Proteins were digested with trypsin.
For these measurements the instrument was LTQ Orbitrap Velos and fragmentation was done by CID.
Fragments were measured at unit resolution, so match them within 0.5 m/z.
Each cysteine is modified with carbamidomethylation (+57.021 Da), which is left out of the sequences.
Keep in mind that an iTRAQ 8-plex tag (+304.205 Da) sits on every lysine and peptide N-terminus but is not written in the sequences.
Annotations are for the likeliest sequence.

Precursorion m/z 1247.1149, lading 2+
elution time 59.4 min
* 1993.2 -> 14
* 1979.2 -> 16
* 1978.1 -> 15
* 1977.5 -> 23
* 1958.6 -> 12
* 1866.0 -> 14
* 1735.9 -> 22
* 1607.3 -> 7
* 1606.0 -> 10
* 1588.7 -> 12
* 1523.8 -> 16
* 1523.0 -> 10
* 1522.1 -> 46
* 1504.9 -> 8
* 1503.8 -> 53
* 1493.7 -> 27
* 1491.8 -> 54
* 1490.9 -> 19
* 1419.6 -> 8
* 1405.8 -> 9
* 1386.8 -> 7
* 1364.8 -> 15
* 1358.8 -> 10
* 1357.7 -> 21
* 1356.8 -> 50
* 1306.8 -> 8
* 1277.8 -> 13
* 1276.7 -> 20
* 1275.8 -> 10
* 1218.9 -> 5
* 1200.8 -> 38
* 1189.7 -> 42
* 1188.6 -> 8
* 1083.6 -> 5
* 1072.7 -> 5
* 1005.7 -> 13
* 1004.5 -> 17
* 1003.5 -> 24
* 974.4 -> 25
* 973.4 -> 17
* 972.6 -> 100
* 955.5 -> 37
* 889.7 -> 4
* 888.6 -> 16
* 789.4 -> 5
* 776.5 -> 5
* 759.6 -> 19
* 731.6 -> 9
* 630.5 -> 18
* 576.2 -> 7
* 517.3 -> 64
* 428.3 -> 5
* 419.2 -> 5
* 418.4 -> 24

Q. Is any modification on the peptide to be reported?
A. Nope.

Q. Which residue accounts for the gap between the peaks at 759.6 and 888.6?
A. The two peaks differ by 129.0; this matches glutamate (E), residue mass 129.0.

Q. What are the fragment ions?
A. y5 at 576.2, y9 at 972.6, y11 +SE at 1188.6, y12 +S at 1275.8, y14 +SQ at 1490.9, y15 +D at 1606.0, b1 +L at 418.4, b2 +V at 517.3, b3 +L at 630.5, b4 +E at 759.6, b5 +E at 888.6, b6 +D at 1003.5, b8 +SQ at 1218.9, b11 +SSE at 1522.1, y9-NH3 at 955.5, y10-H2O at 1083.6, y13-NH3 at 1386.8, y15-NH3 at 1588.7, b7-H2O at 1072.7, b8-H2O at 1200.8, b11-H2O at 1503.8, a4 at 731.6, a10 at 1364.8, b1 iso1 at 419.2, b5 iso1 at 889.7, y9 iso1 at 973.4, b6 iso1 at 1004.5, b11-H2O iso1 at 1504.9, b11 iso1 at 1523.0

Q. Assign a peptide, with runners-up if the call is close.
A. LVLEEDSQSSEPSPDLNSSR (confidence 0.99)

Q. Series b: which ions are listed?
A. b1, b2, b3, b4, b5, b6, b8 and b11.

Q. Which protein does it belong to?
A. Telomeric repeat-binding factor (Terf2, D3ZJF7, Rattus norvegicus), residues 399 to 418.

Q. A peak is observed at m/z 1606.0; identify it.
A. Identity of m/z 1606.0: y15 - the last 15 residues (DSQSSEPSPDLNSSR), charge 1+.

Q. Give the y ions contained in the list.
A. y5, y9, y11, y12, y14 and y15.